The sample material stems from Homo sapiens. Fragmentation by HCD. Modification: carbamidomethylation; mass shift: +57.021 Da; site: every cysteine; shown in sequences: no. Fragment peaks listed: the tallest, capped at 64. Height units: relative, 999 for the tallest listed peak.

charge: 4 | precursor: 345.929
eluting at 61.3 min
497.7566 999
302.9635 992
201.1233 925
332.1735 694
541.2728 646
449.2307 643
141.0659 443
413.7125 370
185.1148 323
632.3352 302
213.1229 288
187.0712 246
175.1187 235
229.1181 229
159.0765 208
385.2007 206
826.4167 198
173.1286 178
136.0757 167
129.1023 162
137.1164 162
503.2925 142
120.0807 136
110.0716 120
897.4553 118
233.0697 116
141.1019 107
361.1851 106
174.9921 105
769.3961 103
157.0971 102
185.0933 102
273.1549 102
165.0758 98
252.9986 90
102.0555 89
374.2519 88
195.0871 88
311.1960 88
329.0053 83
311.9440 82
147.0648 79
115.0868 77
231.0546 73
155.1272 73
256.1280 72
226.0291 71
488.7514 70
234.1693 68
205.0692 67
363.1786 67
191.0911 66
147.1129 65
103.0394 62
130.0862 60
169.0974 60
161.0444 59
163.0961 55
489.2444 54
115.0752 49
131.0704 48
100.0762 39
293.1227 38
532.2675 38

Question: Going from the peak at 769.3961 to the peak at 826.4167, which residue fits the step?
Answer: gap=57.0206; residue=glycine (G); residue mass=57.0215

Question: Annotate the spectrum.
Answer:
| m/z | ion |
|---|---|
| 102.0555 | immonium E |
| 110.0716 | immonium H |
| 141.1019 | internal PA-CO |
| 157.0971 | internal SP-CO |
| 159.0765 | a2 |
| 169.0974 | internal PA |
| 173.1286 | internal LS-CO |
| 175.1187 | y1 |
| 185.0933 | internal SP |
| 187.0712 | b2 |
| 195.0871 | internal GH |
| 201.1233 | internal LS |
| 229.1181 | internal DL |
| 256.1280 | internal SPA |
| 332.1735 | y9+++ |
| 361.1851 | y10+++ |
| 363.1786 | internal PAGH |
| 374.2519 | y3 |
| 385.2007 | y6++ |
| 413.7125 | y7++ |
| 449.2307 | y8++ |
| 488.7514 | y9-H2O++ |
| 489.2444 | y9-NH3++ |
| 497.7566 | y9++ |
| 503.2925 | y4 |
| 532.2675 | y10-H2O++ |
| 541.2728 | y10++ |
| 632.3352 | y5 |
| 769.3961 | y6 |
| 826.4167 | y7 |
| 897.4553 | y8 |

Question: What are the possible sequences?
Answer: ADLSPAGHEEAKR
Estimated confidence: very high

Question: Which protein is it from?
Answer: Probable phosphoglycerate mutase 4 (PGAM4, Q8N0Y7), residues 28 to 40; number of other genes with the same peptide: 1.

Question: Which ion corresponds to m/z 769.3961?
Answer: Peak at m/z 769.3961, assigned y6: the last 6 residues (HEEAKR), charge 1+.